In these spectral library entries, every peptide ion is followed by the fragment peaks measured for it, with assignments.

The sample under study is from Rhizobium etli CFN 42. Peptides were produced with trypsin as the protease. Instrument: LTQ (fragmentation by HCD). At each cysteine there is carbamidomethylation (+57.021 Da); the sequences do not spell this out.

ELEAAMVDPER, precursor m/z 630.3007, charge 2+
110.07 5
129.11 31
171.15 4
175.12 25 y1
178.26 8
185.17 6
197.13 25
201.09 17 int(EA)
211.14 9
213.16 5
215.14 50 a2
225.12 23 b2-H2O
243.13 20 b2
256.17 40
261.16 7
272.12 7 int(EAA)
272.17 5
309.16 5
314.17 5 int(LEA)
316.21 7
326.17 5
327.24 12
341.22 5
354.17 32 b3-H2O
355.23 31
372.18 12 b3
383.27 4
384.19 6 y3-NH3
401.17 4
401.22 100 y3
405.27 4
407.19 4
425.20 32 b4-H2O
426.31 5
443.21 5 b4
454.30 15
496.24 19 b5-H2O
507.78 5
513.23 4
514.25 8 b5
515.28 4
516.24 36 y4
534.31 9
543.81 5
615.31 48 y5
649.34 7
706.36 56
715.45 6
738.31 5
746.35 75 y6
805.43 60
813.39 5
816.44 5
817.39 73 y7
847.42 6
888.43 60 y8
888.57 4
897.41 4
904.49 65
934.46 10
946.49 5
998.46 13
1003.56 15
1017.47 52 y9
Conf.: confident